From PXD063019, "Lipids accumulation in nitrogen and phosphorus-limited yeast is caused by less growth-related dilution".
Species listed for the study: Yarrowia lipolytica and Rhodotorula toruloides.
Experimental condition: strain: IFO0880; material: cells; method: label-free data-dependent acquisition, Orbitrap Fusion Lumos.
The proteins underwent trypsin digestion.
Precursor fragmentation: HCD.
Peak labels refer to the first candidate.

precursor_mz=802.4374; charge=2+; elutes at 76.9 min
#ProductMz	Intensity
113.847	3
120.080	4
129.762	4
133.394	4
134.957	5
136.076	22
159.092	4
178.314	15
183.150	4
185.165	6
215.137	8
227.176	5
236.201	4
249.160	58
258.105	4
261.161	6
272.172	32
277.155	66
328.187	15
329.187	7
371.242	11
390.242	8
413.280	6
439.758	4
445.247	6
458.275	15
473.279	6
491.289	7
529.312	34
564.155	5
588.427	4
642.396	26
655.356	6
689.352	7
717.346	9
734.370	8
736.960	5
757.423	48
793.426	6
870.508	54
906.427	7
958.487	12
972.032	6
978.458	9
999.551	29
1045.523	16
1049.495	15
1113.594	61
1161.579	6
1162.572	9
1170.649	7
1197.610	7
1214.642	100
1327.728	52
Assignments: 136.076 is immonium Y | 227.176 is internal LL | 249.160 is a2 | 272.172 is y2 | 277.155 is b2 | 371.242 is y3 | 390.242 is b3 | 458.275 is y4 | 473.279 is b4-H2O | 491.289 is b4 | 529.312 is y5 | 642.396 is y6 | 655.356 is y12-H2O^2 | 717.346 is b6-NH3 | 734.370 is b6 | 757.423 is y7 | 870.508 is y8 | 999.551 is y9 | 1113.594 is y10 | 1197.610 is y11-NH3 | 1214.642 is y11 | 1327.728 is y12
Putative peptide: YLLTNELDIASVPR
Probability: 99%
Modifications: none
Chemical formula: C72H118N18O23
Error: -0.9 ppm
Intensity explained: 75%
Cleavages seen: 11 of 13
Precursor neutral mass: 1602.860 Da